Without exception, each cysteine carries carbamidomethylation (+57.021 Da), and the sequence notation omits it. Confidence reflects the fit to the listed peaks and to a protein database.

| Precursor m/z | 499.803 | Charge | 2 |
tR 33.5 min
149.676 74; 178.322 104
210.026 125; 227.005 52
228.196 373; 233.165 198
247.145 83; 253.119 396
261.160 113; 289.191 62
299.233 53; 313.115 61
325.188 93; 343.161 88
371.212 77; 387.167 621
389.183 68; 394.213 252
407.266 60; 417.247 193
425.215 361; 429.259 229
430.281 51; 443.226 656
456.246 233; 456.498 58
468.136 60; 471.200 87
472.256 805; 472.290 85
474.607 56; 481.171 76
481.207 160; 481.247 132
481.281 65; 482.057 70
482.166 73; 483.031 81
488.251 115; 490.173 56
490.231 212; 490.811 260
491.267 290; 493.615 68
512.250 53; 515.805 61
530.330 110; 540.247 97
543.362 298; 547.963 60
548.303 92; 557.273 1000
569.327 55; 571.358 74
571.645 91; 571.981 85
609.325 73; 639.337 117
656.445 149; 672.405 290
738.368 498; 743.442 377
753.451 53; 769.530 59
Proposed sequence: NDLIILAAR 75%
Ion assignments: 343.161 b3, 430.281 y4, 456.246 b4, 543.362 y5, 569.327 b5, 656.445 y6, 753.451 b7, 769.530 y7

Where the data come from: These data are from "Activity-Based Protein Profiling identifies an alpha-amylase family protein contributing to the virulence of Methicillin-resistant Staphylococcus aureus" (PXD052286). Species of origin: Staphylococcus aureus. Activity-based protein profiling was used to find active retaining glycosidases in methicillin-resistant Staphylococcus aureus as possible drug targets. Live USA300 JE2 cells were labelled with a cocktail of three biotinylated glycosidase probes or with DMSO vehicle, in three biological replicates, and the probe-bound proteins were enriched on streptavidin and identified by LC-MS/MS. Candidate enzymes were then tested by CRISPRi silencing for growth, biofilm formation and virulence. The sample: strain: USA300 JE2; material: cells; medium: tryptic soy agar with 100 mM MgCl2; time: 24 h growth; extract: streptavidin enrichment of probe-labelled proteins. Digestion: trypsin. MS/MS on LTQ Orbitrap, fragmentation by CID.